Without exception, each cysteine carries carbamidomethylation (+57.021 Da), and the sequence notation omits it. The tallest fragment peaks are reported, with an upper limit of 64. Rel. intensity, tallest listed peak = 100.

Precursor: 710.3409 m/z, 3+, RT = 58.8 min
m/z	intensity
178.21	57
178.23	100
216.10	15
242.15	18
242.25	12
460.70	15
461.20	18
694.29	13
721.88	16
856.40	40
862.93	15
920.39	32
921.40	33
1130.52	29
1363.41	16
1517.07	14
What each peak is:
694.29 y5
920.39 y7 +PE
460.70 y7^2+
1130.52 y9 +PL
216.10 b2 +SQ
856.40 y13-17^2+
921.40 y7 iso1
Leading candidate: SQGQLNEK[GG]PLPEGWEM[Oxidation]R
Confidence in the match: 0.90
PTMs: a diglycine remnant of ubiquitin on K8 and oxidation on M16
Chemical formula: C90H141N27O31S
Monoisotopic mass: 2128.0008 Da
Precursor error: +0.1 ppm
Matched intensity: 40%
Bonds covered: 4 of 16
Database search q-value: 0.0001
Observed mass: 2128.001 Da

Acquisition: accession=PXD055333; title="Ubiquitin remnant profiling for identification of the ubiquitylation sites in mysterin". The sample analysed here came from Homo sapiens. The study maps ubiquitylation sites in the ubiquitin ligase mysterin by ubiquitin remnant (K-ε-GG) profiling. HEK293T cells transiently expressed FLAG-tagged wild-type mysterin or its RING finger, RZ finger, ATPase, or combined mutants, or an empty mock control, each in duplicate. Recorded for this sample: strain: HEK293T; material: cells; genotype: mysterin RING finger and ATPase mutant (H4014N/K2426A/K2775A) overexpression; extract: K-ε-GG ubiquitin remnant peptide enrichment. Digested with trypsin. These are HCD spectra acquired on Orbitrap Fusion Lumos.